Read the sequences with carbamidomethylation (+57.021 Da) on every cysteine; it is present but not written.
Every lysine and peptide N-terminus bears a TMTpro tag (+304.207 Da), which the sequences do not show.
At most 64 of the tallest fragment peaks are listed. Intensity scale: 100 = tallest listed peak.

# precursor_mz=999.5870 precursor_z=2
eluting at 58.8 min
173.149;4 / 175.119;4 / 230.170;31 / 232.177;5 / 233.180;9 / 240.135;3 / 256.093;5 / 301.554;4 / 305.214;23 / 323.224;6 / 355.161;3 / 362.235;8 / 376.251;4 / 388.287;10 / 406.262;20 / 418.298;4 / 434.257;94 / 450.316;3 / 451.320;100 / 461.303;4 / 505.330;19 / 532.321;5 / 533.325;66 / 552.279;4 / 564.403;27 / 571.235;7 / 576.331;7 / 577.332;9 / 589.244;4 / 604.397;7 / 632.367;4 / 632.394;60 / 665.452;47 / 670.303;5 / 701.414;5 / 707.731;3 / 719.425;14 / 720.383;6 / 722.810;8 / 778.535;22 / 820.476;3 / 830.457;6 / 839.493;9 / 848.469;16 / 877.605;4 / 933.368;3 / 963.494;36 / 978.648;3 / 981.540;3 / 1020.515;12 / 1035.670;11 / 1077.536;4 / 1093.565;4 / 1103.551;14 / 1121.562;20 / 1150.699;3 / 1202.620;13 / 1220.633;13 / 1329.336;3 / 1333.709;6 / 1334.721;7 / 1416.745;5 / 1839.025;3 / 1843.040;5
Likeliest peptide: EVVSEDGTVITIK
Certainty: firm
PTMs: only the fixed ones
Chemical formula: C76[13C]14H154N16[15N]4O29
Mass error: +2.6 ppm
Source protein: Kelch domain containing 4 (Klhdc4, D3ZU48)
Protein positions: 476-488
Measured neutral mass: 1997.159 Da
Order taken from the database: none
Identified fragments:
451.32: y1
434.26: b1
533.33: b2
632.39: b3
665.45: y3
963.49: b6
564.40: y2
305.21: cleaved tag
778.54: y4
1121.56: b8
406.26: a1
505.33: a2
848.47: b5
1103.55: b8-H2O
719.43: b4
1220.63: b9
1202.62: b9-H2O
1020.52: b7
1035.67: y7
604.40: a3
1334.72: b10 13C
830.46: b5-H2O
1333.71: b10
1416.75: b11-H2O
701.41: b4-H2O
1093.57: a8
877.61: y5
1150.70: y8
820.48: a5
978.65: y6

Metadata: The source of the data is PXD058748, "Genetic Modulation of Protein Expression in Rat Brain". The sample comes from Rattus norvegicus. Sample details: material: whole brain. Digestion enzyme: trypsin. Instrument: Orbitrap Fusion, HCD.